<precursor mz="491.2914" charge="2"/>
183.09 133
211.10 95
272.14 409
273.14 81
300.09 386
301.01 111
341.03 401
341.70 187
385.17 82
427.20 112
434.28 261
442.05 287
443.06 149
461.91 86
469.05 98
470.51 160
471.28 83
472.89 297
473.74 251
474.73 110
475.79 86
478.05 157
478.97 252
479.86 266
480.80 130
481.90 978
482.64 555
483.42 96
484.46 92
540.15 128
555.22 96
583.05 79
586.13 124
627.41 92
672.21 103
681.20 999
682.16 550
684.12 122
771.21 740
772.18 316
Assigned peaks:
ion	m/z
y2 +PR	272.14
y3 +L	385.17
y4 +G	442.05
y5 +I	555.22
y6 +E	684.12
y7 +S	771.21
b2 +PL	211.10
b4 +SE	427.20
b5 +I	540.15
a2	183.09
prec-H2O++	481.90
y7 isotope	772.18
Suggested sequence: PLSEIGLPR
Assignment confidence: 99%
Could also be: nothing close
PTMs: none
Bond coverage: 6 of 8
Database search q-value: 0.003
Protein: CBS domain-containing protein (KP509_25G070800, A0A8T2RRG6)
Taxon: Ceratopteris richardii
Neutral mass: 980.568 Da

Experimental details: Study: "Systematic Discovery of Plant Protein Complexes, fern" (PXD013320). The biological source of the sample is Ceratopteris richardii. Conditions of this sample: run type: fraction series; material: frond extract; extract: native extract, size exclusion chromatography. Digestion of the proteins employed trypsin. What were the spectra measured on? Orbitrap Fusion. Fragment masses are of low resolution, good to about 0.5 m/z.